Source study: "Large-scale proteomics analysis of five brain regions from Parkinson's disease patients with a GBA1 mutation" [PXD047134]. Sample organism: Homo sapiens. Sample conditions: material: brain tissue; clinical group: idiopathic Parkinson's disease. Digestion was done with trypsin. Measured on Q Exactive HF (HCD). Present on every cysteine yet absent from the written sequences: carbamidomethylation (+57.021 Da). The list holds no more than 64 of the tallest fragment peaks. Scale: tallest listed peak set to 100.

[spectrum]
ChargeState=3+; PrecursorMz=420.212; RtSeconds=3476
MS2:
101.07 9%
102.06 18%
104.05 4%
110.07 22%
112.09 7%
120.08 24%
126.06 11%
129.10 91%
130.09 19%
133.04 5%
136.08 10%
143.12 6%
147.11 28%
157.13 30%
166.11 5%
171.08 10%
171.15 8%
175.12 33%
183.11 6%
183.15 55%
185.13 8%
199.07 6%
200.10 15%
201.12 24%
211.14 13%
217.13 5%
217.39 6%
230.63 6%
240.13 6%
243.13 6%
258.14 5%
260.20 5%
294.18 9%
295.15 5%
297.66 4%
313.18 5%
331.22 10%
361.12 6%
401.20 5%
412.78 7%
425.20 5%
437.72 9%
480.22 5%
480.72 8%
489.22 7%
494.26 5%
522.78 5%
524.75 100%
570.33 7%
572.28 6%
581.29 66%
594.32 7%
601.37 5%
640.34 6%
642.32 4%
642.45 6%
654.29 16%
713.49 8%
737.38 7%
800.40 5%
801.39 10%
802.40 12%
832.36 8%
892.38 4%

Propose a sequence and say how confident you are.
PLAQMEEERR
Confidence: very high

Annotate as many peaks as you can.
101.07: immonium Q, 102.06: immonium E, 104.05: immonium M, 112.09: immonium R-NH3, 166.11: y2++, 175.12: y1, 183.15: a2, 211.14: b2, 230.63: y3++, 295.15: y4++, 331.22: y2, 425.20: y6++, 480.22: y7-H2O++, 480.72: y7-NH3++, 489.22: y7++, 524.75: y8++, 572.28: y4-NH3, 581.29: y9++, 832.36: y6-NH3

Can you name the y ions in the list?
y1, y2, y3, y4, y6, y7, y8 and y9.